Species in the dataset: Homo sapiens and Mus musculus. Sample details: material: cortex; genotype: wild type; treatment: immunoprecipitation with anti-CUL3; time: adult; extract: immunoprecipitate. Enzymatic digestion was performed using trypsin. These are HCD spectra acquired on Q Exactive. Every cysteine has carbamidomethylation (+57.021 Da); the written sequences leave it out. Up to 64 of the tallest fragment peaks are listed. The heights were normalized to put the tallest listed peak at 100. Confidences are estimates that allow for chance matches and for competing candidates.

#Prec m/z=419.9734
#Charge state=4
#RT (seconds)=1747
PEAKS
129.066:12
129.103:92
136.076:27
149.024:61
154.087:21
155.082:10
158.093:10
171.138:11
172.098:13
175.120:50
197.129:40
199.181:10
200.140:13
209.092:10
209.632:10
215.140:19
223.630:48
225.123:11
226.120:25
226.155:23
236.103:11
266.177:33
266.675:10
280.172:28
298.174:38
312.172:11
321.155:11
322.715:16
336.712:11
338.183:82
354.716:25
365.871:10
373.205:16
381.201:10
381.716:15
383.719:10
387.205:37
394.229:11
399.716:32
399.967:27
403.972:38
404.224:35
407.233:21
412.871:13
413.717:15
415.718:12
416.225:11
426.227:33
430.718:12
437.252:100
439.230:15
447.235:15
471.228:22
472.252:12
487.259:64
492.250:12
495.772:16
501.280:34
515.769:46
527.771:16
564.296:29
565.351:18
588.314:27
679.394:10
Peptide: HKPM(ox)LIDM(ox)NKVYR (secure)
Mods: oxidation on M4 and oxidation on M8
Molecular formula: C73H121N21O20S2
Monoisotopic mass: 1675.8538 Da
Share of listed intensity explained: 35%
Backbone bonds with an ion: 8 of 12
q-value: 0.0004
Taxon: Mus musculus
Peak identities:
y3: 437.252
y2: 338.183
y1: 175.120
p-CH4SO 4+: 403.972
p-CH4SO 4+ isotope: 404.224
b7 2+: 426.227
imm. Y: 136.076
y7 2+: 471.228
y4: 565.351
y8 2+: 527.771
y8-CH4SO 2+: 495.772
y7-CH4SO 2+: 439.230
y6 2+: 413.717
b11 3+: 447.235
y6-CH4SO 2+: 381.716
p-NH3 4+: 415.718
y2-NH3: 321.155
b5 2+: 312.172
y5: 679.394
y1-NH3: 158.093